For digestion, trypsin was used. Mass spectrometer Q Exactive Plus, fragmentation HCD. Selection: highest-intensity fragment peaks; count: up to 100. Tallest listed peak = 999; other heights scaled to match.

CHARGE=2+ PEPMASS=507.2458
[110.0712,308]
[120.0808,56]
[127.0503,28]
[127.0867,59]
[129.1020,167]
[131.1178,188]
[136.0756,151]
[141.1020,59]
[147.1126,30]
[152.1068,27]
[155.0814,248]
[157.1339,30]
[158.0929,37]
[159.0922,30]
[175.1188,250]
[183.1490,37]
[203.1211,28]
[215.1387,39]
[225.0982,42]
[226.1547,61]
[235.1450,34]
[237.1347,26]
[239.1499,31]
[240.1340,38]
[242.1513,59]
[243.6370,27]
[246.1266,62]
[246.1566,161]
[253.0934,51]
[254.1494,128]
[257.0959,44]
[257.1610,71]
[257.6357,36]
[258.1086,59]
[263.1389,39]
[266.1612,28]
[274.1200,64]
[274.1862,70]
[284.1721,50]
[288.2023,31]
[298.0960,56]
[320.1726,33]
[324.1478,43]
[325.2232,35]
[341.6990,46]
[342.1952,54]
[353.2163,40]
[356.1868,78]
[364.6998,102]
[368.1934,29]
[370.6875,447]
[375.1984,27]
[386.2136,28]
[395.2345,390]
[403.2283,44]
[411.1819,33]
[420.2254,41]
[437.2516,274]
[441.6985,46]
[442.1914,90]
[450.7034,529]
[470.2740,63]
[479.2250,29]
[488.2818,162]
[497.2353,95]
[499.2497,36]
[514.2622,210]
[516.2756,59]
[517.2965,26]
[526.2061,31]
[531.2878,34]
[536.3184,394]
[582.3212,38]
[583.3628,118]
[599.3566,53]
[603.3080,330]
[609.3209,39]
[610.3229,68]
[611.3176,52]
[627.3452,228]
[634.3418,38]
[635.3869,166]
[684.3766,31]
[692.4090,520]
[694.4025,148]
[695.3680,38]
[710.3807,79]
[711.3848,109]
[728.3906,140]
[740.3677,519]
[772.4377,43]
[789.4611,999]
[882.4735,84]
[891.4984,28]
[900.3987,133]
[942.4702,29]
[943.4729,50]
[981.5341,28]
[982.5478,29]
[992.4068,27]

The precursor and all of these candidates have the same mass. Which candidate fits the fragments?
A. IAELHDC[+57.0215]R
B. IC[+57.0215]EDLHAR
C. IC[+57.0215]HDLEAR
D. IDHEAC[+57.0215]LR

C
Matching the b and y ions to the spectrum gives 3 for A, 8 for B, 12 for C and 4 for D.

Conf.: confident
What each peak is: Imm-H (110.0712) | y1-NH3 (158.0929) | y1 (175.1188) | a2 (246.1266) | y2 (246.1566) | b2 (274.1200) | y6++ (370.6875) | y3 (375.1984) | b3 (411.1819) | y7-H2O++ (441.6985) | y7-NH3++ (442.1914) | y7++ (450.7034) | y4-H2O (470.2740) | y4 (488.2818) | b4 (526.2061) | y5 (603.3080) | y6 (740.3677) | y7 (900.3987)